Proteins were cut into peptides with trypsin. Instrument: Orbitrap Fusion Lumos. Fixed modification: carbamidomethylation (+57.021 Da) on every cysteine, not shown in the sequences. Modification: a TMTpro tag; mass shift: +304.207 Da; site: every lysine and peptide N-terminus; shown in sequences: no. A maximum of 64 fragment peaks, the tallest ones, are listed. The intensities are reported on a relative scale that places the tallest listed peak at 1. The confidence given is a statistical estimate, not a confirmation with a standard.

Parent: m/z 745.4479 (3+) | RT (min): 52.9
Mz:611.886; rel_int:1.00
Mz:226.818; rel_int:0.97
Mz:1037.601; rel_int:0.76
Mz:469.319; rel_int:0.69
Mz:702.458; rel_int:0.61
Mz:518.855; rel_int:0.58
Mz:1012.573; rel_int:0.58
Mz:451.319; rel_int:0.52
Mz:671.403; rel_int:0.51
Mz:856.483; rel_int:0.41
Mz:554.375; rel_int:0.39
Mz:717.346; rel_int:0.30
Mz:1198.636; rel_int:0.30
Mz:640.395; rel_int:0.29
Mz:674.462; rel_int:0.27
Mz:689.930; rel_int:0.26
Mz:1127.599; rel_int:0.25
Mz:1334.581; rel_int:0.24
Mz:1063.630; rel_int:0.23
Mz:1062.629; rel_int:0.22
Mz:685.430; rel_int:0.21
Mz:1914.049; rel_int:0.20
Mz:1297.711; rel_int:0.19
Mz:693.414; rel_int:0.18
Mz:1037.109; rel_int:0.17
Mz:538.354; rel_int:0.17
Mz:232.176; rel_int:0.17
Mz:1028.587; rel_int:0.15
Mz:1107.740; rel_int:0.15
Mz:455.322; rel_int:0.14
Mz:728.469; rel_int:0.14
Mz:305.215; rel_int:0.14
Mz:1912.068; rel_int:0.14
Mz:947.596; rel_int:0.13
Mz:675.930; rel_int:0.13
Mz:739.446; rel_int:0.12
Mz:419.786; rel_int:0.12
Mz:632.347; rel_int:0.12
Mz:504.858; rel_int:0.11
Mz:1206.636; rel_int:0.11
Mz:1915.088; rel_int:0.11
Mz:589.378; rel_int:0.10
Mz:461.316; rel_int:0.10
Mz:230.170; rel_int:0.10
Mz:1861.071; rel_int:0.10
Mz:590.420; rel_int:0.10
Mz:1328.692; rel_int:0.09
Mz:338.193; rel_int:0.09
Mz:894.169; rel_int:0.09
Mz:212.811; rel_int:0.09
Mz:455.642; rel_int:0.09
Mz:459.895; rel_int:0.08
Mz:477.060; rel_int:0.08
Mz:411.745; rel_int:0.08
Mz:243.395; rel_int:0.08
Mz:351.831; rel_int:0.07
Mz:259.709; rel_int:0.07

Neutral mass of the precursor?
2233.322 Da, calculated as (m/z − 1.00728) × 3.

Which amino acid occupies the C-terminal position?
It is lysine (K).

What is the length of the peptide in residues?
Residues: 13.

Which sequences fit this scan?
KTVVADGVGQGYK - very strong

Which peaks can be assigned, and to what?
451.319 = y1, 671.403 = y3, 856.483 = y5, 1012.573 = y7, 1127.599 = y8, 1198.636 = y9, 1297.711 = y10, 419.786 = b2++, 469.319 = b3++, 518.855 = b4++, 1107.740 = b5, 554.375 = b5++, 611.886 = b6++, 640.395 = b7++, 689.930 = b8++, 739.446 = p-H2O+++, 305.215 = tag ion

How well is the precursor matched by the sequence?
Theoretical m/z 745.4490; mass error -1.5 ppm.